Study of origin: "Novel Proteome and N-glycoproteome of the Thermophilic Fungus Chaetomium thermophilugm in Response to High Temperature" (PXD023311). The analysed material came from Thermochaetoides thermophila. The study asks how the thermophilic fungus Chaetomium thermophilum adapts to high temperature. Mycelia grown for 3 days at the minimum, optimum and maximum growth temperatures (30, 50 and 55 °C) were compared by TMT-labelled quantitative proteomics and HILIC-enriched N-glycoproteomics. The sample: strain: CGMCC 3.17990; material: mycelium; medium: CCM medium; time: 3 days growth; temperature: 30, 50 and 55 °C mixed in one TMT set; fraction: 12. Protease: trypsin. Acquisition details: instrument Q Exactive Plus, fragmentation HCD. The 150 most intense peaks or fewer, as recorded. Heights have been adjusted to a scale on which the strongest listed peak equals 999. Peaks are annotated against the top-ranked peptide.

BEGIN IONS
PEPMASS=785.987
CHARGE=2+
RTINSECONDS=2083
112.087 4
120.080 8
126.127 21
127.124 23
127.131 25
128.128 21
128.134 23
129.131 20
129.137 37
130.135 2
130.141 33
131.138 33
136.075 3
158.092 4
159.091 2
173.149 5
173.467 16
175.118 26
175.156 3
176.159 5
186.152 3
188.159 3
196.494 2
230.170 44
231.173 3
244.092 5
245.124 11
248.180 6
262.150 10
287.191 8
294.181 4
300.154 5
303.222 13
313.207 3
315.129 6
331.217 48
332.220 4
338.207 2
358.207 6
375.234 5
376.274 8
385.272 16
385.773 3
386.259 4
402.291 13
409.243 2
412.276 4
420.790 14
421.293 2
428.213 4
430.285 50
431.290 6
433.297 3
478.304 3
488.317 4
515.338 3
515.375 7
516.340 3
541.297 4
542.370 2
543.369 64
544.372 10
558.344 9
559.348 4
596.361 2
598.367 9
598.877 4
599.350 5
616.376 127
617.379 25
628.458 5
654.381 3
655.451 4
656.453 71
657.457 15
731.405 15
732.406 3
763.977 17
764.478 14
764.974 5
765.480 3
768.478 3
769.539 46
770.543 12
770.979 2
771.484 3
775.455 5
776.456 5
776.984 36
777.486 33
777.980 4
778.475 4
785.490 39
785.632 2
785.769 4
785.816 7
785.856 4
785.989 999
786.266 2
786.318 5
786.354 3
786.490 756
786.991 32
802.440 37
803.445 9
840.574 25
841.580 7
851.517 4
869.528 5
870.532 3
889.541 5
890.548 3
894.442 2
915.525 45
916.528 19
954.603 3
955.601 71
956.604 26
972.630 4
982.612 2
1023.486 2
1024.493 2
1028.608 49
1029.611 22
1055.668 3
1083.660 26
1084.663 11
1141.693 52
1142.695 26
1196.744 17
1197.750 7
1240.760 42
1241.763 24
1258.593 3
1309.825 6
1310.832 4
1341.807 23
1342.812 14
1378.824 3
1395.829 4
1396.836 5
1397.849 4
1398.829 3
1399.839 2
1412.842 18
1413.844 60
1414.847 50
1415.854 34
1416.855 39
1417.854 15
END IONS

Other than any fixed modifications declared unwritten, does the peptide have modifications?
Affirmative: a TMT 6/10/11-plex tag on the N-terminus.

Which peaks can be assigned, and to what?
mz,ion
112.09,imm R-NH3
126.13,reporter ion
127.12,reporter ion
127.13,reporter ion
128.13,reporter ion
128.13,reporter ion
129.13,reporter ion
129.14,reporter ion
130.14,reporter ion
130.14,reporter ion
131.14,reporter ion
158.09,y1-NH3
175.12,y1
230.17,whole tag
231.17,whole tag M+1
244.09,int(DQ)
245.12,y2-NH3
262.15,y2
300.15,int(LAD)
303.22,a1
315.13,int(ADQ)
331.22,b1
332.22,b1 M+1
358.21,y3-NH3
375.23,y3
402.29,a2
412.28,b2-H2O
428.21,int(LADQ)
430.29,b2
431.29,b2 M+1
488.32,y4
515.38,a3
543.37,b3
544.37,b3 M+1
598.37,y5-H2O
599.35,y5-NH3
616.38,y5
617.38,y5 M+1
628.46,a4
656.45,b4
657.46,b4 M+1
731.41,y6
732.41,y6 M+1
769.54,b5
770.54,b5 M+1
776.98,parent-H2O++
777.49,parent-H2O++ M+1
777.98,parent-H2O++ M+2
785.99,parent++
802.44,y7
803.45,y7 M+1
840.57,b6
841.58,b6 M+1
915.53,y8
916.53,y8 M+1
955.60,b7
956.60,b7 M+1
1028.61,y9
1029.61,y9 M+1
1055.67,a8
1083.66,b8
1084.66,b8 M+1
1141.69,y10
1142.70,y10 M+1
1196.74,b9
1197.75,b9 M+1
1240.76,y11
1241.76,y11 M+1
1309.83,b10
1310.83,b10 M+1

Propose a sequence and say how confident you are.
[+229.1629]-TVLLLADQLISR, firm, 99%

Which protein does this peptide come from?
non-specific serine/threonine protein kinase (CTHT_0007940, G0RZX2, Chaetomium thermophilum), residues 115 to 126.